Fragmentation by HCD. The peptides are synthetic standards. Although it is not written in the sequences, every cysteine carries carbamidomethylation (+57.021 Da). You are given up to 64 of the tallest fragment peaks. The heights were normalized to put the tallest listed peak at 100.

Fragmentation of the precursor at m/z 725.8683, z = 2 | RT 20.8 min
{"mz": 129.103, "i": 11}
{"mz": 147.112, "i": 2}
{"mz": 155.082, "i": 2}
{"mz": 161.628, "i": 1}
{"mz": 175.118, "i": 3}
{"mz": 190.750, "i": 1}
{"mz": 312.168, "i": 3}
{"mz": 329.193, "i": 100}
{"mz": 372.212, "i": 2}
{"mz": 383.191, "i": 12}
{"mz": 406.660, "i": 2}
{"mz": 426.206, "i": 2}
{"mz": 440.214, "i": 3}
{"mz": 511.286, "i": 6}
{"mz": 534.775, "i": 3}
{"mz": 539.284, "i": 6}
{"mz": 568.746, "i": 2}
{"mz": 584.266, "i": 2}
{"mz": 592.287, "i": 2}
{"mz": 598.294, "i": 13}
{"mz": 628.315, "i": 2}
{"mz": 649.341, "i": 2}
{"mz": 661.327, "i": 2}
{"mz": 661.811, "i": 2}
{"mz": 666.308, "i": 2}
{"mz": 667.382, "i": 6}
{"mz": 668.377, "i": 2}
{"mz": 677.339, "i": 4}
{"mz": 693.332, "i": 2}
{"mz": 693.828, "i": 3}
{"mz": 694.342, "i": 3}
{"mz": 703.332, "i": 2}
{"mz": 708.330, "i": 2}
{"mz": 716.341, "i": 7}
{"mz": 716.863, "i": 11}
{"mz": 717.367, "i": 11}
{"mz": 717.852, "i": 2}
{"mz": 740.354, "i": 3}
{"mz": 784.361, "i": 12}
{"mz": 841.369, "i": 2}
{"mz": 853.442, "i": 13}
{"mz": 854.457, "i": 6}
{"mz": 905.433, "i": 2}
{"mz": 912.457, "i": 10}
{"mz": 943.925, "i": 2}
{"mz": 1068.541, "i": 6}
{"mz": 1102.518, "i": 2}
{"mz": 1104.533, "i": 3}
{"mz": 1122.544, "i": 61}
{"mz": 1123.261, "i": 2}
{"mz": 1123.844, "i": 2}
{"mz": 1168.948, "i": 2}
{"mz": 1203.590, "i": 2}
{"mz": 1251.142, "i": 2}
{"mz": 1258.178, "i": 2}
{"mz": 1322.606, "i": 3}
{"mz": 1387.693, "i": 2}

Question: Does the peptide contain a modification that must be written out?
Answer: No, none.

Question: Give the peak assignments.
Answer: y1 = 175.118, y3 = 329.193, y6 = 598.294, y8 = 784.361, y9 = 912.457, y11 = 1068.541, y11++ = 534.775, y12++ = 592.287, y14++ = 677.339, b2 = 155.082, b4 = 383.191, b5 = 440.214, b6 = 539.284, b7 = 667.382, b9 = 853.442, b12 = 1122.544, y3-NH3 = 312.168, y4-H2O = 426.206, b12-H2O = 1104.533, a6 = 511.286, precursor-H2O++ = 716.863, precursor-H2O++ isotope = 717.367

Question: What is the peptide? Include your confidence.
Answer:
* PGLDGVKGEPGDPGR (confident, 99%)

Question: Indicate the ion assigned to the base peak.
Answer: m/z: 329.193 | Ion: y3 | Description: the last 3 residues (PGR), charge 1+

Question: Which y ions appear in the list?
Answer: y1, y3, y6, y8, y9, y11, y12 and y14.